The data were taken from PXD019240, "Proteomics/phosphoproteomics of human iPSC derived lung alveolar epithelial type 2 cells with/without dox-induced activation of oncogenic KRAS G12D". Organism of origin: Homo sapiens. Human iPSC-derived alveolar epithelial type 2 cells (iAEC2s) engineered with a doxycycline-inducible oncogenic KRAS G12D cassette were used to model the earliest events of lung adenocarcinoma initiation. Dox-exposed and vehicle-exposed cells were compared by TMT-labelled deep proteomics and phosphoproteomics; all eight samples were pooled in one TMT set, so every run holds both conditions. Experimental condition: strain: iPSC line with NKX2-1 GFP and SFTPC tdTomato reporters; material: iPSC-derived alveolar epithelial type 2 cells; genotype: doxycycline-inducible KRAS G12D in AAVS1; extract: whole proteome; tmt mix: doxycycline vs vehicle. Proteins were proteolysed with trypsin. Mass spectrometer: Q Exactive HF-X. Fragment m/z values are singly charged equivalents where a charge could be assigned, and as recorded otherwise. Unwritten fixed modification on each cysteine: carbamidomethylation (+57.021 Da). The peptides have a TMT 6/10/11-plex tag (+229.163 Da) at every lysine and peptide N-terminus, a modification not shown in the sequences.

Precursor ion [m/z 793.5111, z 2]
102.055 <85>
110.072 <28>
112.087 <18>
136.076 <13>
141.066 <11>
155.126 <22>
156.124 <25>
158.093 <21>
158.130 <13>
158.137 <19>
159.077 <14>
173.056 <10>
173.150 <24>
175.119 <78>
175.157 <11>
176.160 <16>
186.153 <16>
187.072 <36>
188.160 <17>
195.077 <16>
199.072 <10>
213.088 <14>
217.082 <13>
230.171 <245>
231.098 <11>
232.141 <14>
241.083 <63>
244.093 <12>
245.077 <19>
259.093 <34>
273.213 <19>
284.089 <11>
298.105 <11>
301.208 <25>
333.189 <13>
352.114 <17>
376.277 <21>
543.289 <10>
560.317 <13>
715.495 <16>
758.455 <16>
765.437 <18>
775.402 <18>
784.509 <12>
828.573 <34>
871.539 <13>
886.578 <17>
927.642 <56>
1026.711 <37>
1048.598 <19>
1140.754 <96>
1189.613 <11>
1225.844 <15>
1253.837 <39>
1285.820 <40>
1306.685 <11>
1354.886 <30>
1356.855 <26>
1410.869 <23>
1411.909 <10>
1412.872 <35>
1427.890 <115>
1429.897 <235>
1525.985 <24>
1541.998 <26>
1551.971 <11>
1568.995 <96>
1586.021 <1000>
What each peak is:
- 175.119: y_1 +R
- 232.141: y_2 +G
- 333.189: y_3 +T
- 560.317: y_5 +NL
- 758.455: y_7 +VV
- 871.539: y_8 +I
- 1285.820: y_10 +GK
- 301.208: b_1 +A
- 715.495: b_3 +GK
- 828.573: b_4 +I
- 927.642: b_5 +V
- 1026.711: b_6 +V
- 1140.754: b_7 +N
- 1253.837: b_8 +L
- 1354.886: b_9 +T
- 1411.909: b_10 +G
- 158.093: y_1-NH3
- 543.289: y_5-NH3
- 273.213: a_1
- 1225.844: a_8
- 784.509: parent-H2O^2
- 1586.021: parent
- 112.087: R-NH3 immonium
- 230.171: cleaved tag
Likeliest peptide: AGKIVVNLTGR, 0.99
Modifications: only the fixed ones; Chemical formula: C65[13C]8H130N18[15N]2O18; Backbone bonds with an ion: 9 of 10; Precursor neutral mass: 1585.008 Da; Residues the ladder does not order: G2-K3